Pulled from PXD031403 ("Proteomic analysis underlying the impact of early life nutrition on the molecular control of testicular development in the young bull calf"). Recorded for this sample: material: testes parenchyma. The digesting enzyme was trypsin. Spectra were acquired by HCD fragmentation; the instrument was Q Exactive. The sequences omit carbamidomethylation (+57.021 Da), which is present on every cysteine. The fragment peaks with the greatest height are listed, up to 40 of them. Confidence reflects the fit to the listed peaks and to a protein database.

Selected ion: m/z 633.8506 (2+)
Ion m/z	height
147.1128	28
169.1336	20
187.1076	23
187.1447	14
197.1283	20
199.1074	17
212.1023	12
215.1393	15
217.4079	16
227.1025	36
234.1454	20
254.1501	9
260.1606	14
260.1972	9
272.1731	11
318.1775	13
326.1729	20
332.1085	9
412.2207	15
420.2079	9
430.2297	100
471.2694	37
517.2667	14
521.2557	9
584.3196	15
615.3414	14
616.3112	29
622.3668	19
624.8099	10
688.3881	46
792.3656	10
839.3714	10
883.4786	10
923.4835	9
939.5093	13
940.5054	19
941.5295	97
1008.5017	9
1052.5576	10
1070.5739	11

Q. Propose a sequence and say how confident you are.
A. VPEPGVPTETIK, probability 99%

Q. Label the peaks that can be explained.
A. 147.1128 y1 | 169.1336 a2 | 197.1283 b2 | 254.1501 internal PGV | 260.1972 y2 | 326.1729 b3 | 471.2694 y9++ | 584.3196 y11++ | 688.3881 y6 | 941.5295 y9 | 1052.5576 y10-H2O | 1070.5739 y10

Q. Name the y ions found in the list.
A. y1, y2, y6, y9, y10 and y11.

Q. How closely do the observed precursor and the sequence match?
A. Calc. m/z 633.8506, error -0.1 ppm.

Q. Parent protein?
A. cyclin-dependent kinase (CDK6, A0A3Q1MFJ6), residues 112 to 123.

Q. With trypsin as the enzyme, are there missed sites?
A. Missed sites: 0.